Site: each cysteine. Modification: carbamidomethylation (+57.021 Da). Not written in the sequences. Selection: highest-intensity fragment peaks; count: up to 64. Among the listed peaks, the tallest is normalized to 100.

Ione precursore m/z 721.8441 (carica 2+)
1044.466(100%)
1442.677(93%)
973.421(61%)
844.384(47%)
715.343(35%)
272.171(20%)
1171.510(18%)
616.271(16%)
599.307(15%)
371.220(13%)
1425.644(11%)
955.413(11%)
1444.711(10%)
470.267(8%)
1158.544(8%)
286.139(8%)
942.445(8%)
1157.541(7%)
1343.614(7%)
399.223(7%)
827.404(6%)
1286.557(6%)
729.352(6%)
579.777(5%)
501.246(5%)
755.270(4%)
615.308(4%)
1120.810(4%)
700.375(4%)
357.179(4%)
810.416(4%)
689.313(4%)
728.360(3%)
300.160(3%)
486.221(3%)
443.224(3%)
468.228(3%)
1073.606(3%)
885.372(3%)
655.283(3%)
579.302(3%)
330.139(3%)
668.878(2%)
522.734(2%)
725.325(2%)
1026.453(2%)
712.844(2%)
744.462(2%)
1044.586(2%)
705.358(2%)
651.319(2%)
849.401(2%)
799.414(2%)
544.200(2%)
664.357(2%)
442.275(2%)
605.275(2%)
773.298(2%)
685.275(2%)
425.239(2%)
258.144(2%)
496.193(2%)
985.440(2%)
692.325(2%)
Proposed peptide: VGEIAEEVDNDPR (very strong, 99%)
Formula: C59H95N17O25
Cleavages seen: 9 of 12
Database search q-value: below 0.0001
Residues the ladder does not order: G2-E3, N10-D11, P12-R13
Ion assignments:
- a3, 258.14
- y2, 272.17
- b3, 286.14
- b4, 399.22
- b5, 470.27
- y4, 501.25
- y9²⁺, 522.73
- b6, 599.31
- y5, 616.27
- p-H2O²⁺, 712.84
- y6, 715.34
- b7, 728.36
- b8, 827.40
- y7, 844.38
- b9, 942.45
- y8-H2O, 955.41
- y8, 973.42
- y9-H2O, 1026.45
- y9, 1044.47
- y10, 1157.54
- y10 M+1, 1158.54
- b11, 1171.51
- y12, 1343.61
- p, 1442.68

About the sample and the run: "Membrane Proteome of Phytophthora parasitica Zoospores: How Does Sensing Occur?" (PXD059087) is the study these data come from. The sample was obtained from Phytophthora nicotianae. Sample details: material: zoospore flagella membrane fraction; time: zoospore stage; medium: V8 liquid medium, then 2% water agar for 7 days, zoospores released in water; extract: membrane-enriched (Mem-PER), SDS-PAGE gel band in-gel tryptic digest. Protein digestion was performed with trypsin. Data acquired on timsTOF Pro.